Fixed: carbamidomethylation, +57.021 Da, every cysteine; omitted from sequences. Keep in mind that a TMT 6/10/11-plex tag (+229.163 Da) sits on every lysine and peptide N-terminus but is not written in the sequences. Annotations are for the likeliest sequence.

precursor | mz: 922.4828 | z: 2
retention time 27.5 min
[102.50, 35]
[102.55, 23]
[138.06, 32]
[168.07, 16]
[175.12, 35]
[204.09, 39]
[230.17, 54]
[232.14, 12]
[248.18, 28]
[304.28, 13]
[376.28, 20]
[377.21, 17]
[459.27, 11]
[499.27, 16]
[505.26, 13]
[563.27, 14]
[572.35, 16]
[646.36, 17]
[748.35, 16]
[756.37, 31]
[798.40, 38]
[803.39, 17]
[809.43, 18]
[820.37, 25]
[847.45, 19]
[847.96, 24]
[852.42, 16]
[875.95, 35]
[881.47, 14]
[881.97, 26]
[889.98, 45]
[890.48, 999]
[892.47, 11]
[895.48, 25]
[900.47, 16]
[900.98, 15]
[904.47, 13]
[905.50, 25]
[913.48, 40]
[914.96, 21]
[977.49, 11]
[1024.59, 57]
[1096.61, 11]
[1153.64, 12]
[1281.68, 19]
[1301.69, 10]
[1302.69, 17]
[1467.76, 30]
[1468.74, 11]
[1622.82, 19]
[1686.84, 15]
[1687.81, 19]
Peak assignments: {"y1 +R": 175.12, "y2 +G": 232.14, "y5 +GAV": 459.27, "y6 +L": 572.35, "y10": 1024.59, "y11 +E": 1153.64, "y14 +GEQ": 1467.76, "b1 +M(+15.99)": 377.21, "b3 +GE": 563.27, "b5 +QE": 820.37, "b3-CH4SO": 499.27, "b5-CH4SO": 756.37, "parent-CH4SO++": 890.48, "parent-H2O++": 913.48, "cleaved tag": 230.17}
Likeliest peptide: M(+15.99)GEQEPVQQLGAVGR
Confidence in the match: high, 90%
Elemental formula: C74[13C]4H131N22[15N]O26S
Error: +2.7 ppm
Bonds covered: 8 of 14
Protein match: Immunoglobulin superfamily member 1 (Igsf1, Q925N6)
Observed mass: 1842.951 Da
Stretches of unproven order: G2-E3, P6-Q9, G11-V13

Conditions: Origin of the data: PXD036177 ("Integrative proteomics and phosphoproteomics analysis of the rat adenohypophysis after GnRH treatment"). Source species: Rattus norvegicus. The sample: material: adenohypophysis; multiplexed conditions: negative control and GnRH (gonadorelin) treated. Digestion was done with trypsin. Which instrument and fragmentation? Q Exactive HF and HCD.